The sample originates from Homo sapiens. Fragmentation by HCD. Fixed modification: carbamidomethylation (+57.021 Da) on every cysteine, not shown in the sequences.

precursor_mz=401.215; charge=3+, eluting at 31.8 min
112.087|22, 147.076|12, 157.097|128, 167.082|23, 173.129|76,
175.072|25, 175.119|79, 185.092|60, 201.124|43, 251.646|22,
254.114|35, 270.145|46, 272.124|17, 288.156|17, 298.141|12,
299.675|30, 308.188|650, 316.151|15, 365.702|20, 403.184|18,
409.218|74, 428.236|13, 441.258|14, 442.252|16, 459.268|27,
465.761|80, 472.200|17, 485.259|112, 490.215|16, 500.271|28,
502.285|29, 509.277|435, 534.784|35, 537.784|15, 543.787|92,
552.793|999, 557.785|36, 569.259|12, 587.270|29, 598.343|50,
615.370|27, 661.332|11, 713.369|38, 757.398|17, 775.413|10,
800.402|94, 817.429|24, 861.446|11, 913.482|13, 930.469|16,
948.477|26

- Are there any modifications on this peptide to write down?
  No, nothing to report.

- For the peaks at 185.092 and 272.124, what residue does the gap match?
  The peaks are 87.032 apart, matching serine (S) with residue mass 87.032.

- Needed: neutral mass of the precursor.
  Applying (m/z − 1.00728) × 3 yields 1200.623 Da.

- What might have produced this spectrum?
  PSSLSDIGNRR - 99%

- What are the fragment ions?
  y1+ = 175.12 | y4+ = 502.29 | y4++ = 251.65 | y5+ = 615.37 | y5++ = 308.19 | y6++ = 365.70 | y7+ = 817.43 | y7++ = 409.22 | y8++ = 465.76 | y9++ = 509.28 | y10++ = 552.79 | b2+ = 185.09 | b3+ = 272.12 | b6+ = 587.27 | y3-NH3+ = 428.24 | y4-NH3+ = 485.26 | y5-NH3+ = 598.34 | y5-NH3++ = 299.68 | y6-NH3+ = 713.37 | y7-NH3+ = 800.40 | y8-NH3+ = 913.48 | y9-H2O++ = 500.27 | y10-H2O++ = 543.79 | b2-H2O+ = 167.08 | b3-H2O+ = 254.11 | b6-H2O+ = 569.26 | a2+ = 157.10 | int(SS-CO) = 147.08 | int(SL-CO) = 173.13 | int(SS) = 175.07 | int(SL) = 201.12 | int(SSL-H2O) = 270.15 | int(SSL) = 288.16 | int(LSD-H2O) = 298.14 | int(LSD) = 316.15 | int(SLSD) = 403.18 | int(IGNR) = 441.26 | imm R-NH3 = 112.09

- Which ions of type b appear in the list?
  b2, b3 and b6.